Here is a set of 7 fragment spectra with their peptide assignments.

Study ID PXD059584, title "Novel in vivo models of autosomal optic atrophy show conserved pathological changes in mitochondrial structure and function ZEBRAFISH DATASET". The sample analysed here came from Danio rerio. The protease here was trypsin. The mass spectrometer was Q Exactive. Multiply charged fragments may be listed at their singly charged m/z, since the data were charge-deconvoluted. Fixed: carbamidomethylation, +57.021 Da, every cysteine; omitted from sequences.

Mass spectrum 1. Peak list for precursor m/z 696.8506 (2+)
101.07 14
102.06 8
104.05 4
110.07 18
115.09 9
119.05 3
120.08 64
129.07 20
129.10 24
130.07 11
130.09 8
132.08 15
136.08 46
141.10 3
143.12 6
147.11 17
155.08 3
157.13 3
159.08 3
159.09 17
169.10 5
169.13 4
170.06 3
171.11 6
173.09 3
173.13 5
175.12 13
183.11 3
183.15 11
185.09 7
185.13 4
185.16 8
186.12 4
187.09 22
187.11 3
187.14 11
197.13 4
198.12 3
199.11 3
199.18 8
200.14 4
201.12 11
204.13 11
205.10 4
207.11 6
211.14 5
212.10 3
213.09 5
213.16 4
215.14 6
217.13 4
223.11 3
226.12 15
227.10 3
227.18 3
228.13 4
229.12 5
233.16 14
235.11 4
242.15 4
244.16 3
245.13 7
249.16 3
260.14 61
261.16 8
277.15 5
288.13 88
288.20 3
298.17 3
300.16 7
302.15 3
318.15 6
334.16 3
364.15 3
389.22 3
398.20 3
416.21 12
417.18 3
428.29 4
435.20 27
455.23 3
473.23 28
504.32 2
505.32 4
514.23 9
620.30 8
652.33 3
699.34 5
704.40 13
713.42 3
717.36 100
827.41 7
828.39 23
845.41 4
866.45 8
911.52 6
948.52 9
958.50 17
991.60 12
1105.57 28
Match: TWFLQPFGPDGK
Match probability: 0.99
Share of listed intensity explained: 59%
Protein's organism: Danio rerio
Fragment assignments: 101.07 immonium Q | 120.08 immonium F | 129.10 y1-H2O | 130.09 y1-NH3 | 147.11 y1 | 155.08 internal GP | 159.09 immonium W | 185.09 internal PD-CO | 186.12 y2-H2O | 187.11 y2-NH3 | 198.12 internal QP-CO | 204.13 y2 | 205.10 internal FG | 213.09 internal PD | 217.13 internal PF-CO | 226.12 internal QP | 242.15 internal LQ | 245.13 internal PF | 260.14 a2 | 288.13 b2 | 302.15 internal PFG | 334.16 internal WF | 389.22 internal FLQ | 398.20 y4-H2O | 416.21 y4 | 417.18 internal FGPD | 435.20 b3 | 455.23 y5-H2O | 473.23 y5 | 514.23 internal PFGPD | 620.30 y6 | 717.36 y7 | 827.41 y8-H2O | 828.39 y8-NH3 | 958.50 y9 | 1105.57 y10

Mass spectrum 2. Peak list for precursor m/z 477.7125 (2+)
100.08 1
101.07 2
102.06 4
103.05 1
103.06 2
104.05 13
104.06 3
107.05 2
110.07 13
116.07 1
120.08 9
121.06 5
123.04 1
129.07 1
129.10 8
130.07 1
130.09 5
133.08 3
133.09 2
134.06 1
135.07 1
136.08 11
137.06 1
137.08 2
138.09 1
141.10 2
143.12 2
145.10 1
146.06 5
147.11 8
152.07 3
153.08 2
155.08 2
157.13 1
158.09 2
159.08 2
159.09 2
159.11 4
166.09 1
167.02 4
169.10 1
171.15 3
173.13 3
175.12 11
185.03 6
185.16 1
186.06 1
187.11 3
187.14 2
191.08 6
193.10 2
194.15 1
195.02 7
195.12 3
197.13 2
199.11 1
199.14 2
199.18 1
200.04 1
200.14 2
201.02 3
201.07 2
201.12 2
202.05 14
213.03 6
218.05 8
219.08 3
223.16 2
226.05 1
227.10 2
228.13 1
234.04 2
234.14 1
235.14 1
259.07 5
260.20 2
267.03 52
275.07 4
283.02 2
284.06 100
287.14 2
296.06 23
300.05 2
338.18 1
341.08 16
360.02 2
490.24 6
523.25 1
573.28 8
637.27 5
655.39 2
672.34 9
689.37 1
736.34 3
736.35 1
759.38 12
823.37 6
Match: MSVM[Oxidation]WER
Match probability: 0.90
Share of listed intensity explained: 18%
Protein's organism: Danio rerio
Fragment assignments: 102.06 immonium E | 104.05 immonium M | 158.09 y1-NH3 | 159.09 immonium W | 175.12 y1 | 191.08 a2 | 201.07 b2-H2O | 219.08 b2 | 490.24 y3 | 573.28 y4-CH4SO | 637.27 y4 | 672.34 y5-CH4SO | 736.34 y5 | 759.38 y6-CH4SO | 823.37 y6

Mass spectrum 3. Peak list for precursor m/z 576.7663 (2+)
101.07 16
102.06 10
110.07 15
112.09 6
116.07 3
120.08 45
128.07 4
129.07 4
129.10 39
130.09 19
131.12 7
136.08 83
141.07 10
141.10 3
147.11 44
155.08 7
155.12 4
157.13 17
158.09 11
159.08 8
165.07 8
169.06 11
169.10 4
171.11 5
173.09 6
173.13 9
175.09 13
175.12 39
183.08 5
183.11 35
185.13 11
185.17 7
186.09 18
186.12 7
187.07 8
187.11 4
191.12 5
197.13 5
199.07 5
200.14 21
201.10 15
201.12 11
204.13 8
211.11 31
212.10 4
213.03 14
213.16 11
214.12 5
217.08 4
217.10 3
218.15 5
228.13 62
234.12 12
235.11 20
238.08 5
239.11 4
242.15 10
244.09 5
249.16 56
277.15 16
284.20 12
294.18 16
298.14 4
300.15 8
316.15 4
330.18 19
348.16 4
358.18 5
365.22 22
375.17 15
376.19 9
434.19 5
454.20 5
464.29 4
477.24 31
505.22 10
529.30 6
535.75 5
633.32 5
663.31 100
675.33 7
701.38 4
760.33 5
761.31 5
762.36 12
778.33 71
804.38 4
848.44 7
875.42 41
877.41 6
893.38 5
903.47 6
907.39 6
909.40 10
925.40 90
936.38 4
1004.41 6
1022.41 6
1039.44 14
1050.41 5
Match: LNFDGETNSR
Match probability: 0.99
Share of listed intensity explained: 37%
Protein's organism: Danio rerio
Fragment assignments: 102.06 immonium E | 112.09 immonium R-NH3 | 120.08 immonium F | 158.09 y1-NH3 | 175.12 y1 | 200.14 a2 | 211.11 b2-NH3 | 228.13 b2 | 358.18 b3-NH3 | 454.20 y8-H2O(2+) | 477.24 y4 | 663.31 y6 | 778.33 y7 | 907.39 y8-H2O | 925.40 y8 | 1039.44 y9

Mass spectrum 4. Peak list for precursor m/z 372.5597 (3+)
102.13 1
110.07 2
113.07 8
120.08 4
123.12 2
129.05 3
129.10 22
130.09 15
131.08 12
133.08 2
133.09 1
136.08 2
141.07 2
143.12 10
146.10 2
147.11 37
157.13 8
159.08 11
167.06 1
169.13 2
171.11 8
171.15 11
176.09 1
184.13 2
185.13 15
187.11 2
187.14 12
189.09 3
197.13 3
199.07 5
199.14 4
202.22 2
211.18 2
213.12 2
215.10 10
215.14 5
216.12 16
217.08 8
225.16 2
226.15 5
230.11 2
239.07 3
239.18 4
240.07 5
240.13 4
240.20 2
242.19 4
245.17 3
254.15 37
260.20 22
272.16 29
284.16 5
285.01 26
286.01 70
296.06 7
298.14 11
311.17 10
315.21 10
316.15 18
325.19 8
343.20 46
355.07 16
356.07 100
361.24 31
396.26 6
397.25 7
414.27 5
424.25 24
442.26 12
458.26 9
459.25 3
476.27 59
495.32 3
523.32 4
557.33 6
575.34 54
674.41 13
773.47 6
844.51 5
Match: GTIAVVVDTLK
Match probability: 0.99
Share of listed intensity explained: 64%
Protein's organism: Danio rerio
Fragment assignments: 129.10 y1-H2O | 130.09 y1-NH3 | 131.08 a2 | 141.07 b2-H2O | 143.12 internal AV-CO | 147.11 y1 | 157.13 internal IA-CO | 159.08 b2 | 171.11 internal AV | 171.15 internal VV-CO | 185.13 internal IA | 187.11 internal VD-CO | 187.14 internal TI-CO | 189.09 internal DT-CO | 197.13 internal TI-H2O | 199.07 internal DT-H2O | 199.14 internal VV | 215.10 internal VD | 215.14 internal TI | 217.08 internal DT | 242.19 y2-H2O | 254.15 b3-H2O | 260.20 y2 | 272.16 b3 | 298.14 internal VDT-H2O | 316.15 internal VDT | 325.19 b4-H2O | 343.20 b4 | 361.24 y3 | 414.27 a5 | 424.25 b5-H2O | 442.26 b5 | 458.26 y4-H2O | 476.27 y4 | 523.32 b6-H2O | 557.33 y5-H2O | 575.34 y5 | 674.41 y6 | 773.47 y7 | 844.51 y8

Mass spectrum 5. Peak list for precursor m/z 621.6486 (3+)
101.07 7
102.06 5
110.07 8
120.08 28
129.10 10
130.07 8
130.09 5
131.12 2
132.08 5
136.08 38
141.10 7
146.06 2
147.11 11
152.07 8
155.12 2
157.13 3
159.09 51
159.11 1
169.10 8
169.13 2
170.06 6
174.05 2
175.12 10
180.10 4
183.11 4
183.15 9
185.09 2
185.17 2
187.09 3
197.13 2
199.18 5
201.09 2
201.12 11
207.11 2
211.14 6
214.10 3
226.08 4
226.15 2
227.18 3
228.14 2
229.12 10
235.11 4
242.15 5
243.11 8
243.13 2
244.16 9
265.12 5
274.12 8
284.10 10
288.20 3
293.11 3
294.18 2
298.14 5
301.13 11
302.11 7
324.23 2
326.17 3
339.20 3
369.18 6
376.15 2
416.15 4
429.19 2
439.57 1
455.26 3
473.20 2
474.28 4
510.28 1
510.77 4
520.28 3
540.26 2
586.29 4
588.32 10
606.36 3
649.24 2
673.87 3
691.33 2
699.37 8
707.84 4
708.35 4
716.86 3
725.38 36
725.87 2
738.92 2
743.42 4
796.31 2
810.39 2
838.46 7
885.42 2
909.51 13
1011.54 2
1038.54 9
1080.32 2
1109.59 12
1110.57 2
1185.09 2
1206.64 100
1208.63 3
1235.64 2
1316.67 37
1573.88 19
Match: IDWNQPAEAIHNWIR
Match probability: 0.99
Share of listed intensity explained: 57%
Protein's organism: Danio rerio
Fragment assignments: 101.07 immonium Q | 102.06 immonium E | 110.07 immonium H | 141.10 internal PA-CO | 159.09 immonium W | 169.10 internal PA | 175.12 y1 | 201.09 internal AE | 201.12 a2 | 229.12 b2 | 243.11 internal NQ | 274.12 internal DW-CO | 288.20 y2 | 298.14 internal PAE | 301.13 internal WN | 302.11 internal DW | 369.18 internal PAEA | 416.15 internal DWN | 429.19 internal WNQ | 455.26 y7(2+) | 474.28 y3 | 510.77 y8-H2O(2+) | 588.32 y4 | 708.35 y5-NH3 | 725.38 y5 | 838.46 y6 | 909.51 y7 | 1038.54 y8 | 1109.59 y9 | 1206.64 y10 | 1316.67 y11-H2O

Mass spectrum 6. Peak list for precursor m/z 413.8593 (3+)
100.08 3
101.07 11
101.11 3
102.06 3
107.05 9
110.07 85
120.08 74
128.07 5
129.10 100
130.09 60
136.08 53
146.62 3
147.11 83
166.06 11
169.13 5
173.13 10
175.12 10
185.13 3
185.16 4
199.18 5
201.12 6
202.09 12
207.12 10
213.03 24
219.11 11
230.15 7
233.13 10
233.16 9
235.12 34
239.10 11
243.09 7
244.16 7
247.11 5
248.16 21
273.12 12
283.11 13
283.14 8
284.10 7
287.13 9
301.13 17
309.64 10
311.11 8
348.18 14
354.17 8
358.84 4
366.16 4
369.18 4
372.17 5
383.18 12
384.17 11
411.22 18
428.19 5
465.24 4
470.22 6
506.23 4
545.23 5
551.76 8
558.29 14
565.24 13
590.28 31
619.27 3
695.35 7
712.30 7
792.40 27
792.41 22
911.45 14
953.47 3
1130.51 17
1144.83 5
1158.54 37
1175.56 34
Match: M[Oxidation]YHPHFYTK
Match probability: 0.99
Share of listed intensity explained: 60%
Protein's organism: Danio rerio
Fragment assignments: 101.11 immonium K | 110.07 immonium H | 120.08 immonium F | 129.10 y1-H2O | 130.09 y1-NH3 | 136.08 immonium Y | 147.11 y1 | 207.12 internal HP-CO | 230.15 y2-H2O | 235.12 internal HP | 247.11 b2-CH4SO | 248.16 y2 | 273.12 b4(2+) | 283.11 a2 | 301.13 internal YH | 348.18 y5(2+) | 384.17 b3-CH4SO | 411.22 y3 | 465.24 y7(2+) | 558.29 y4 | 695.35 y5 | 792.41 y6 | 911.45 y7-H2O

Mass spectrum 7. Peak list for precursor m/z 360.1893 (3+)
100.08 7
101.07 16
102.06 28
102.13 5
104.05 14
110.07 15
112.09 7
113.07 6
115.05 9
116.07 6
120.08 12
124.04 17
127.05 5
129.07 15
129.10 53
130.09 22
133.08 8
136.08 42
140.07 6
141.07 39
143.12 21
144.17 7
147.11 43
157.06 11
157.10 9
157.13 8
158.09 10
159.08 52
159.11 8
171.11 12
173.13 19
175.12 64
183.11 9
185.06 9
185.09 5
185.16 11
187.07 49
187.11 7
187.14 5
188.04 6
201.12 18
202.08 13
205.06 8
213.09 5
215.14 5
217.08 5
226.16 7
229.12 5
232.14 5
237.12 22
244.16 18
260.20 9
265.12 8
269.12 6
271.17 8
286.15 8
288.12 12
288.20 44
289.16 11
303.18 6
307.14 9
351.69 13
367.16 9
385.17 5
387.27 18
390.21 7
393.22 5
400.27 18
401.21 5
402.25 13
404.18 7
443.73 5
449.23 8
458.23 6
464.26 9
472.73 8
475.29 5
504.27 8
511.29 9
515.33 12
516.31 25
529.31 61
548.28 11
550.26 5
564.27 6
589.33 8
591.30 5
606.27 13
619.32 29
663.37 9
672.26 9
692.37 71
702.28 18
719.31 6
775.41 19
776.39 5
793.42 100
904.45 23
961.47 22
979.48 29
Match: VGETYERPK
Match probability: 0.99
Share of listed intensity explained: 38%
Fragment assignments: 102.06 immonium E | 112.09 immonium R-NH3 | 129.10 a2 | 130.09 y1-NH3 | 136.08 immonium Y | 147.11 y1 | 157.10 b2 | 226.16 y2-H2O | 244.16 y2 | 288.12 internal GET | 400.27 y3 | 529.31 y4 | 550.26 internal TYER | 692.37 y5 | 775.41 y6-H2O | 776.39 y6-NH3 | 793.42 y6 | 904.45 y7-H2O | 961.47 y8-H2O | 979.48 y8